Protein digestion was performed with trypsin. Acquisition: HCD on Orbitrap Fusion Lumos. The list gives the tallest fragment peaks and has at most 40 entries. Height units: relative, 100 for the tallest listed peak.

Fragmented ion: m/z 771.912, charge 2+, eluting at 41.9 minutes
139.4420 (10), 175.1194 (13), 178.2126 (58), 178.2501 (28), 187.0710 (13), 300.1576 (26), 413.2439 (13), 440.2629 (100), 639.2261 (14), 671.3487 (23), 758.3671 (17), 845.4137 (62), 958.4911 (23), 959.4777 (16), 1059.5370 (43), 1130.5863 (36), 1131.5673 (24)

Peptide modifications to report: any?
No, none.

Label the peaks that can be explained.
845.41,y8
1059.54,y10
1130.59,y11
300.16,b3
671.35,y6
958.49,y9
758.37,y7
175.12,y1
187.07,b2
413.24,b4

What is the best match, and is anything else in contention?
DALLATLSSPEQAAR (prob. 0.99)

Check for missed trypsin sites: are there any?
None.